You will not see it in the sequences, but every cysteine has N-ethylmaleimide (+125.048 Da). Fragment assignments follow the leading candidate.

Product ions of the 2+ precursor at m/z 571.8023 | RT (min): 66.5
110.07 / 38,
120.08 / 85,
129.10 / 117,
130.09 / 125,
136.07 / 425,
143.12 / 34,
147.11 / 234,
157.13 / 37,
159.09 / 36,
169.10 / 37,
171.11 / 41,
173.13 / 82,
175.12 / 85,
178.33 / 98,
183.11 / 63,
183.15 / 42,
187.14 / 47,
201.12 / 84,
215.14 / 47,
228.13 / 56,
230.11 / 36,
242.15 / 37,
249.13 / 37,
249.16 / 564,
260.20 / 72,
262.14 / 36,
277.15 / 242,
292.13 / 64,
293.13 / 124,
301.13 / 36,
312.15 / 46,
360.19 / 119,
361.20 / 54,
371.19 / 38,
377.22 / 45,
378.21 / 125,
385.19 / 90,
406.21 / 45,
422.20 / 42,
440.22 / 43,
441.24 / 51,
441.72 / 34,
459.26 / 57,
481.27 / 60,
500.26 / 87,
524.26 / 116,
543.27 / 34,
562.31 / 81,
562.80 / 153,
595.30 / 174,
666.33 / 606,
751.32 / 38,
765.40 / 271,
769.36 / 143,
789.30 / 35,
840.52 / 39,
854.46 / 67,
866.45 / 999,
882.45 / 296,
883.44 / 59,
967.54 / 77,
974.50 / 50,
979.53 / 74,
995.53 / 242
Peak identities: y1 +R = 175.12 | y2 +W = 361.20 | y3 +Y = 524.26 | y4 +A = 595.30 | y5 +A = 666.33 | y6 +V = 765.40 | y7 +T = 866.45 | y8 +L = 979.53 | b2 +YL = 277.15 | y8-H2O^2+ = 481.27 | b3-H2O = 360.19 | b4-H2O = 459.26 | a2 = 249.16 | precursor-H2O^2+ = 562.80 | int(VA-CO) = 143.12 | int(VA) = 171.11 | int(TV-CO) = 173.13 | int(TV-H2O) = 183.11 | int(LT-CO) = 187.14 | int(TV) = 201.12 | int(LT) = 215.14 | int(VAA) = 242.15 | Y immonium = 136.07 | W immonium = 159.09
Proposed peptide: YLTVAAYWR
Probability correct: 99%
Theoretical neutral mass: 1141.5920 Da | Precursor error: -1.7 ppm | Bond coverage: 8 of 8 | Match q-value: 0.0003 | Precursor neutral mass: 1141.590 Da | Order not fixed by the main ion series: none

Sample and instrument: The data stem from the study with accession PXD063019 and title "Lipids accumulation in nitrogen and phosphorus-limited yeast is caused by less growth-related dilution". The study covers Yarrowia lipolytica and Rhodotorula toruloides. Sample details: strain: IFO0880; material: cells; method: label-free data-dependent acquisition, Orbitrap Fusion Lumos. Cleavage enzyme: trypsin. The peptide ions were fragmented by HCD.